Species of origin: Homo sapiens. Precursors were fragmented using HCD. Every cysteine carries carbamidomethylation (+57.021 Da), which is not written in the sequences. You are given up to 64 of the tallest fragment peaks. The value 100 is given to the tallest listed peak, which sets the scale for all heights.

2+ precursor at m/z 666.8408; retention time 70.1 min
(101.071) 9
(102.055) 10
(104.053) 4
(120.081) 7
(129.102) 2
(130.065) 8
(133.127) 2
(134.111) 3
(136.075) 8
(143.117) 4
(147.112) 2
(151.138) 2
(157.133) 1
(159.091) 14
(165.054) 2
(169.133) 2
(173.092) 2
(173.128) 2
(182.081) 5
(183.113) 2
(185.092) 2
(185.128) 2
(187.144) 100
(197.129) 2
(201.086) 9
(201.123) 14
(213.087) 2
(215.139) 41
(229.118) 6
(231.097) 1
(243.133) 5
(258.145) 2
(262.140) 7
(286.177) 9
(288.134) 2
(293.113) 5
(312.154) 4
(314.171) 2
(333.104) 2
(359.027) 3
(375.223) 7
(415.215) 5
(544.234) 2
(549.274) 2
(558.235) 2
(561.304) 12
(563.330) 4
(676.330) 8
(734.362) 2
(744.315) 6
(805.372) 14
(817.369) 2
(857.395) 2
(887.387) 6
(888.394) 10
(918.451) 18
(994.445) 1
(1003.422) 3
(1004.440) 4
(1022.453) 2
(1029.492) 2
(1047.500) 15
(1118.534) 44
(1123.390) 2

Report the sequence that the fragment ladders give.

Charge 2+ and m/z 666.8408 put the neutral mass of the precursor at 1331.667 Da.

The y series goes from the C-terminus, and its starting value is water plus a proton (19.018):
y1 147.112: +128.094 = K
y2 262.140: +115.028 = D
y3 375.223: +113.083 = L/I
y4 561.304: +186.081 = W
y5 676.330: +115.026 = D
y6 805.372: +129.042 = E
y7 918.451: +113.079 = L/I
y8 1047.500: +129.049 = E
y9 1118.534: +71.034 = A
From the final y ion to the full peptide (MH+): 214.14 = a mass that would fit L/I + T

b-ion ladder, read starting at the N-terminus, from a single proton (1.007):
b2 215.139: +214.132 = a mass that would fit L/I + T
b3 286.177: +71.038 = A
b4 415.215: +129.038 = E

What the steps support is <gap 214.132>AELEDWLDK; they leave the rest open. Read L as L or I.

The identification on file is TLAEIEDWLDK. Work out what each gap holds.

214.132 Da is TL, whose residues add up to 214.132.
Total: 1331.661 Da calculated, 1331.667 Da from the precursor.

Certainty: 99%
Matched peaks:
* 102.055 = imm. E
* 129.102 = y(1)-H2O+
* 147.112 = y(1)+
* 157.133 = int. LA-CO
* 159.091 = imm. W
* 173.092 = int. AE-CO
* 185.128 = int. LA
* 187.144 = a(2)+
* 197.129 = b(2)-H2O+
* 201.086 = int. AE
* 201.123 = int. LD-CO
* 215.139 = b(2)+
* 229.118 = int. LD
* 243.133 = int. EI
* 262.140 = y(2)+
* 286.177 = b(3)+
* 314.171 = int. LAE
* 375.223 = y(3)+
* 415.215 = b(4)+
* 561.304 = y(4)+
* 676.330 = y(5)+
* 805.372 = y(6)+
* 918.451 = y(7)+
* 1029.492 = y(8)-H2O+
* 1047.500 = y(8)+
* 1118.534 = y(9)+